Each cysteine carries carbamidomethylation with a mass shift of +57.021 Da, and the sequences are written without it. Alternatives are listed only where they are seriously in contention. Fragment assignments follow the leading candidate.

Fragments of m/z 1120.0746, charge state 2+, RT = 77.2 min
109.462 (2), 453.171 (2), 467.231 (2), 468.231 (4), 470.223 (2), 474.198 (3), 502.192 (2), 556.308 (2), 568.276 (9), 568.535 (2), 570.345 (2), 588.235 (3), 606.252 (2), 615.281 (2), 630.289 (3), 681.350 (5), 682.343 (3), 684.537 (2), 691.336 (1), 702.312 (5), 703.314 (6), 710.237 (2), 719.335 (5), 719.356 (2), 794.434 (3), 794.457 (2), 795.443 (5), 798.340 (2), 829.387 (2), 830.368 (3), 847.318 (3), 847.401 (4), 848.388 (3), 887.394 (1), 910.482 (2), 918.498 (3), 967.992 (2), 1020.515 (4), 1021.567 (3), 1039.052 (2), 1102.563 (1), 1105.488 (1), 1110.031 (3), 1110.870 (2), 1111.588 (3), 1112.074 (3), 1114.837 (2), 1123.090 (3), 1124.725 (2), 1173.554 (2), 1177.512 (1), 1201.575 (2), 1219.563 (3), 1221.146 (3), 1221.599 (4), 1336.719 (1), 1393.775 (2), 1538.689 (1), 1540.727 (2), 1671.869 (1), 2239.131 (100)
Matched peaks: 467.231 is y3 +EYR; 568.276 is y4 +T; 681.350 is y5 +L; 794.434 is y6 +L; 1021.567 is y8 +NL; 606.252 is b6; 719.335 is b7 +L; 847.401 is b8 +Q; 1105.488 is b11 +GNS; 1671.869 is b16; 502.192 is b5-NH3; 588.235 is b6-H2O; 702.312 is b7-NH3; 829.387 is b8-H2O; 830.368 is b8-NH3; 887.394 is b9-NH3; 691.336 is a7; 2239.131 is parent
Interpretation: GFAENSLQGNSINLLLTEYR
Probability: 90%
Alternative assignments: -
PTMs: none | Molecular formula: C98H155N27O33 | Calculated monoisotopic mass: 2238.1281 Da | Mass error: +2.9 ppm | Share of listed intensity explained: 58% | Backbone bonds with an ion: 9 of 19 | From protein: Surface antigen (SAMN05444388_103392, A0A1M5L9S1) | Protein positions: 203-222 | Organism: Flavobacterium johnsoniae | Measured neutral mass: 2238.135 Da | Order taken from the database: G1-S6, G9-S11, N13-L14, E18-R20

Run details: Sample origin: Flavobacterium johnsoniae. Conditions of this sample: medium: CYE medium. The peptides result from digestion with trypsin. Spectrometer: timsTOF Pro.